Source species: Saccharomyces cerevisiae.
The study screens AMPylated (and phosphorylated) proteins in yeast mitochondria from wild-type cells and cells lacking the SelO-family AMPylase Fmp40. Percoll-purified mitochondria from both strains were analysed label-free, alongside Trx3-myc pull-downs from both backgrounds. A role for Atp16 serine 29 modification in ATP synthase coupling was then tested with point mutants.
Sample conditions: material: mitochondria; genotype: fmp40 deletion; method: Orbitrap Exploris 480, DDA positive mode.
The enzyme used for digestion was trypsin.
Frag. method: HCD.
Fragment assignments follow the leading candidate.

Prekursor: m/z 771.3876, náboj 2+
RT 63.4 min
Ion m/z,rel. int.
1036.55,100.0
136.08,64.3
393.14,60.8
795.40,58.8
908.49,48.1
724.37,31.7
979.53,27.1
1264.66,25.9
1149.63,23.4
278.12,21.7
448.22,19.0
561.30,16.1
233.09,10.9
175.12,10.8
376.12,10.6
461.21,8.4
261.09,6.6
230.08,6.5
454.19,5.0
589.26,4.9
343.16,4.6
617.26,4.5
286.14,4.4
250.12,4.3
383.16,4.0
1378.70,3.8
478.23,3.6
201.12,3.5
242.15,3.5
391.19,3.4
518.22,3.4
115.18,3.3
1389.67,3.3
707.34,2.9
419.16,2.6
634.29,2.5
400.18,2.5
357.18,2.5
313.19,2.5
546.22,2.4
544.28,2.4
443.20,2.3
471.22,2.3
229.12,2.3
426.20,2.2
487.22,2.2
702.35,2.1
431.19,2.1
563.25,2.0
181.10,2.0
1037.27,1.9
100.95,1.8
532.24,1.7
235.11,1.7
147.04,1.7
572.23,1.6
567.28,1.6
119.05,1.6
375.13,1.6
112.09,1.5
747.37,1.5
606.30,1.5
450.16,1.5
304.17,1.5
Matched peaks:
  175.12 y1
  304.17 y2
  391.19 y3
  448.22 y4
  561.30 y5
  724.37 y6
  795.40 y7
  908.49 y8
  979.53 y9
  1036.55 y10
  1149.63 y11
  1264.66 y12
  1378.70 y13
  278.12 b2
  393.14 b3
  563.25 b5
  634.29 b6
  747.37 b7
  431.19 y4-NH3
  544.28 y5-NH3
  707.34 y6-NH3
  261.09 b2-NH3
  375.13 b3-H2O
  376.12 b3-NH3
  546.22 b5-NH3
  617.26 b6-NH3
  250.12 a2
  201.12 DL-CO internal
  229.12 DL internal
  230.08 ND internal
  235.11 AY internal
  242.15 LGA internal
  286.14 DLG internal
  313.19 GALA internal
  343.16 NDL internal
  357.18 DLGA internal
  400.18 NDLG internal
  112.09 immonium R-NH3
  136.08 immonium Y
Proposed peptides:
* YNDLGALAYLGSER - very strong, 99%
Formula: C68H104N18O23; Calculated monoisotopic mass: 1540.7522 Da; Mass error: +5.5 ppm; Share of listed intensity explained: 89%; From protein: Rotenone-insensitive NADH-ubiquinone oxidoreductase, mitochondrial (NDI1, P32340); Measured neutral mass: 1540.761 Da; Order not fixed by the main ion series: none